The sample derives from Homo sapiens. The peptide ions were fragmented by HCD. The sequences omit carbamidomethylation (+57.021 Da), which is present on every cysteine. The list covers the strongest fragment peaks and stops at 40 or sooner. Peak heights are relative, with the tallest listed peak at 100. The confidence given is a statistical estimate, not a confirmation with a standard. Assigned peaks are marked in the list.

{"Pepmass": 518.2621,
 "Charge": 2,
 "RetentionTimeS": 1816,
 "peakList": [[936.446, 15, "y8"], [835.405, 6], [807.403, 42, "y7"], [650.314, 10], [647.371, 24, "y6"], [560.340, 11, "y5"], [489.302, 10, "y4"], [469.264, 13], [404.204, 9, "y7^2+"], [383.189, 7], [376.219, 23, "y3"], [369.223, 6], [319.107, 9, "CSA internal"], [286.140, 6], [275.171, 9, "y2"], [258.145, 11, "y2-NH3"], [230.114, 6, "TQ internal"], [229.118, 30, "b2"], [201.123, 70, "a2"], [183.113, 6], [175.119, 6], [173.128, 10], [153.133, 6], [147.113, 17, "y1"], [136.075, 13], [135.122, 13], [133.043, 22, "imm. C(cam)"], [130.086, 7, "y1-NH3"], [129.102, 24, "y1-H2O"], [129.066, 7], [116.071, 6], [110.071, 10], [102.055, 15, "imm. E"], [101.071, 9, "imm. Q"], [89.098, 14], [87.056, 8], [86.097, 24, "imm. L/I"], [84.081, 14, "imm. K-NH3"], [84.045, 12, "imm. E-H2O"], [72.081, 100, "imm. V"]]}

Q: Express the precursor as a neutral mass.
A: The neutral mass is 1034.510 Da, from (m/z − 1.00728) × 2.

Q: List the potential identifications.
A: VECSALTQK
ID confidence: near certain

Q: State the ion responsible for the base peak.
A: Assignment for m/z 72.081: imm. V, i.e. the immonium ion of valine.